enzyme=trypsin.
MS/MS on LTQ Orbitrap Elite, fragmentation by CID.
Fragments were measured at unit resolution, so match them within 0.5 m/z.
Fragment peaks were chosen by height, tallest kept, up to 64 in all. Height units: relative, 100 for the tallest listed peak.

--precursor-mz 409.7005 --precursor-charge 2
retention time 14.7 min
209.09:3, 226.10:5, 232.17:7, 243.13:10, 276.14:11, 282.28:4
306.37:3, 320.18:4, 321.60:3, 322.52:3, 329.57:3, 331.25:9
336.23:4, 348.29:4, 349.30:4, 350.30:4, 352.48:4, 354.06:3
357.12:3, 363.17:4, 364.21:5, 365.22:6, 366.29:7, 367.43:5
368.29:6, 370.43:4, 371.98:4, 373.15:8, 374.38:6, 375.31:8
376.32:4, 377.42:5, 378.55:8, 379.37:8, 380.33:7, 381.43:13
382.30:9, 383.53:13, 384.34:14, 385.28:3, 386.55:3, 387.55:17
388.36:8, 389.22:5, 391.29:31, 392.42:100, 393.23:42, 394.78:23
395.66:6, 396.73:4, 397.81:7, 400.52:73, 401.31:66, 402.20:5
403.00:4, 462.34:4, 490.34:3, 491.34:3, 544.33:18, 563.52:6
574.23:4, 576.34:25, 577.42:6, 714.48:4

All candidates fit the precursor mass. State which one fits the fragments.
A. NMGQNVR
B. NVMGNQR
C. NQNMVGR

C, which is NQNMVGR.

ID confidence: 95%
Marked peaks: y2 (232.17), y3 (331.25), y4 (462.34), y5 (576.34), b2 (243.13), b3 (357.12), b2-NH3 (226.10), precursor-H2O(2+) (400.52), y5 isotope (577.42)